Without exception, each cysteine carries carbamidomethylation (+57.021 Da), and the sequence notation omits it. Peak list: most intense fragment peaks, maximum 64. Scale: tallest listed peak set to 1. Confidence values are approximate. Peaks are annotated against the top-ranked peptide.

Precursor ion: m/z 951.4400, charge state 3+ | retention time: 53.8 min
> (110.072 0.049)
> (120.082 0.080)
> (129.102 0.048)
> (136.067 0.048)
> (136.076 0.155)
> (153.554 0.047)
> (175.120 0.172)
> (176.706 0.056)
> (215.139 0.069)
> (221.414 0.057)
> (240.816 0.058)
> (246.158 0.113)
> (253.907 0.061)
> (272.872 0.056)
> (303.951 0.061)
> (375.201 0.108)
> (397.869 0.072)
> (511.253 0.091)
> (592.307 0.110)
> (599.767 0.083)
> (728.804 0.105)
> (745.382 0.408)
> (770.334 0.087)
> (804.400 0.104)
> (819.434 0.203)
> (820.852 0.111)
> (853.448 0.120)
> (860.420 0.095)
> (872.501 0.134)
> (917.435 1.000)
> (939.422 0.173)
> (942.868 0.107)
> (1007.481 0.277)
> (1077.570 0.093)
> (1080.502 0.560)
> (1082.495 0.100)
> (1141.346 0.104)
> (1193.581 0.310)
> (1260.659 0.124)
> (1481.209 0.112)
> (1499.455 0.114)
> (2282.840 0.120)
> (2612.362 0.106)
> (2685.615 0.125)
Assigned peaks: 175.120 (y1 +R), 246.158 (y2 +A), 375.201 (y3 +E), 745.382 (y7), 860.420 (y8 +D), 917.435 (y9 +G), 1080.502 (y10 +Y), 1193.581 (y11 +L), 110.072 (immonium H), 120.082 (immonium F), 136.076 (immonium Y)
Candidate: (+43.01)-ADWIHSSGGWAEFTALYGDGALEEAR (0.90)
Explained intensity: 48% | Source protein: Bcl-2-like protein 2 (BCL2L2, Q92843) | Residues: 135-160 | Observed mass: 2851.298 Da | Residues whose order the peaks leave open: A1-A15, G20-E23

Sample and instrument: Organism: Homo sapiens. Ion dissociation was performed by HCD.